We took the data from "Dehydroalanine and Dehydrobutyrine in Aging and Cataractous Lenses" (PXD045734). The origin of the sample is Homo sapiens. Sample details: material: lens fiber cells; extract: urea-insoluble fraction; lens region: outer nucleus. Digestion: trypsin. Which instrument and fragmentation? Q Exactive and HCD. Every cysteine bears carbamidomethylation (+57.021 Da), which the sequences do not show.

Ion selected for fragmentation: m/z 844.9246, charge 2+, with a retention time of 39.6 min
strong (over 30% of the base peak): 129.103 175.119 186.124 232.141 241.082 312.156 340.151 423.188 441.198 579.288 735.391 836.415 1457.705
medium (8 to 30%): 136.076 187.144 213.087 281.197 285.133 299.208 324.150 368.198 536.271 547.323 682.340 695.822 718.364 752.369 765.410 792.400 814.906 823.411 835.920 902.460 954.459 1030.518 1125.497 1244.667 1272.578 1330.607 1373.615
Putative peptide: GKITFYEDRAFQ[Deamidated]GR
Confidence: 98%
Mods: deamidation on Q12 | Calculated monoisotopic mass: 1687.8318 Da | Mass error: +1.7 ppm | Bonds covered: 7 of 13 | Observed mass: 1687.835 Da
Fragment annotation: 136.076 [imm. Y], 175.119 [y1], 186.124 [b2], 232.141 [y2], 281.197 [b3-H2O], 299.208 [b3], 547.323 [b5], 579.288 [y5], 695.822 [y11 2+], 718.364 [y6-NH3], 735.391 [y6], 752.369 [y12 2+], 835.920 [precursor-H2O 2+], 836.415 [precursor-NH3 2+], 954.459 [b8], 1125.497 [y9-NH3], 1272.578 [y10-NH3], 1373.615 [y11-NH3], 1457.705 [b12]